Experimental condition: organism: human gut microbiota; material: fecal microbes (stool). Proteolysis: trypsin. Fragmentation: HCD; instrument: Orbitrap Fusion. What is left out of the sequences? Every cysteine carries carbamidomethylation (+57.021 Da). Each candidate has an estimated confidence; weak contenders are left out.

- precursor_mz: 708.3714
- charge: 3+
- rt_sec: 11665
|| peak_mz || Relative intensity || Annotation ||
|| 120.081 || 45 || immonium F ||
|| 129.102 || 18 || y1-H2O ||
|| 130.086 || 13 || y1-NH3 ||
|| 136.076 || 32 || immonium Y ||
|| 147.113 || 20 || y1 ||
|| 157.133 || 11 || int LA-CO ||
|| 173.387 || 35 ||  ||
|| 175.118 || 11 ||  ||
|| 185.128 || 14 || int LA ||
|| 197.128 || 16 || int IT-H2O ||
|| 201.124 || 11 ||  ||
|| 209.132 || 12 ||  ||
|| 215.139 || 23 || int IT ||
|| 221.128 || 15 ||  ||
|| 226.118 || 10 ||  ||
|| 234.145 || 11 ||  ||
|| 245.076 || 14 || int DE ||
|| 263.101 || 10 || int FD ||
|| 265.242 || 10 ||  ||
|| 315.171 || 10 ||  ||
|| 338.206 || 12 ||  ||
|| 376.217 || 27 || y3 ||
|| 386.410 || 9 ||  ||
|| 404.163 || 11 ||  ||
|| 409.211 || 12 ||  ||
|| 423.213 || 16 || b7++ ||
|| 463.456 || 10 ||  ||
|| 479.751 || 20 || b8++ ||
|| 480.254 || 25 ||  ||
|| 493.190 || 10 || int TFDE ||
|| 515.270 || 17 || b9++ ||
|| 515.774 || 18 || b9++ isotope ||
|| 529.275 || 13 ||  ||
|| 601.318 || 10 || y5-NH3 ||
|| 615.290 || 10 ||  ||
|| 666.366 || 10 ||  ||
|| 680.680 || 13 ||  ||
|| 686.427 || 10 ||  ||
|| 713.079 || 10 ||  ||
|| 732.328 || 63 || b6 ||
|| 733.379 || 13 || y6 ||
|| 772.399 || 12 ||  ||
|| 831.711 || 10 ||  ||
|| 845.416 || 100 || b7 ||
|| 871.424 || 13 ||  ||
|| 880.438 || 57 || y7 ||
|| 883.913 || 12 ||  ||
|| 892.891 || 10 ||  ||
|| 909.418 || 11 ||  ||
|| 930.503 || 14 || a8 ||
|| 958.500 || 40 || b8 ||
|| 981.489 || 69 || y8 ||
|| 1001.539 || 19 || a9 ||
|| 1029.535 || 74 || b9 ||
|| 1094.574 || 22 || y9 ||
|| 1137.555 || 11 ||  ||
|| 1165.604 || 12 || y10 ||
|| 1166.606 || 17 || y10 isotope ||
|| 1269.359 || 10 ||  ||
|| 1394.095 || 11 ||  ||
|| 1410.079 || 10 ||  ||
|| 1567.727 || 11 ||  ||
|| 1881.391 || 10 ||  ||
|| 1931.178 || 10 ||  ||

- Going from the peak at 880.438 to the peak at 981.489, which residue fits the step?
  Measured gap 101.051 versus residue mass 101.048: a match to threonine (T).

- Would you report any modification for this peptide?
  No modifications to list.

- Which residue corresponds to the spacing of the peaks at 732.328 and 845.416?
  gap=113.088; residue=leucine or isoleucine (L/I); residue mass=113.084

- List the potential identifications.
  1) YRPEADILAITFDELTQK: very strong

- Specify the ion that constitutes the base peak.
  Peak at m/z 845.416, assigned b7: the first 7 residues (YRPEADI), charge 1+.

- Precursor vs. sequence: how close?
  We calculate m/z 708.3722, so the error is -1.1 ppm.

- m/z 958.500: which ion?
  The ion observed at m/z 958.500 is b8. It represents the first 8 residues (YRPEADIL), charge 1+.

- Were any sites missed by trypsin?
  There are none.